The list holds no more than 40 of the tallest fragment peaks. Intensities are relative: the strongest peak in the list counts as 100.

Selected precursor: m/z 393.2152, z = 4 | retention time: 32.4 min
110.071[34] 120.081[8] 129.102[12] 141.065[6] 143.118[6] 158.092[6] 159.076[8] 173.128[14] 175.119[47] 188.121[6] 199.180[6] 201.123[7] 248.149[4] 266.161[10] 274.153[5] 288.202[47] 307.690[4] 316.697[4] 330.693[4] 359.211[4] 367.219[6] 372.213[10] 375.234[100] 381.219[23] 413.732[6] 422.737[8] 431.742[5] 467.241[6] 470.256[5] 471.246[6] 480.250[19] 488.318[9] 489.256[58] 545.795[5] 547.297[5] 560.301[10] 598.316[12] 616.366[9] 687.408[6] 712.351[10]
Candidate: HKPTMLTTD[Carbamidomethyl]LSLR
Estimated confidence: leaning
Also possible: HKPTM[Carbamidomethyl]LTTDLSLR (doubtful); [Carbamidomethyl]-HKPTMLTTDLSLR (doubtful)
Neutral mass: 1568.832 Da
Assigned peaks (top candidate): {"110.071": "imm H", "158.092": "y1-NH3", "173.128": "int LS-CO", "175.119": "y1", "188.121": "y3^2", "201.123": "int LS", "248.149": "b2-H2O", "266.161": "b2", "288.202": "y2", "330.693": "y5^2", "375.234": "y3", "422.737": "y7-H2O^2", "431.742": "y7^2", "488.318": "y4", "598.316": "b10^2"}

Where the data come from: Derived from Amycolatopsis mediterranei S699. Proteolysis: trypsin. Note that the instrument was Q Exactive.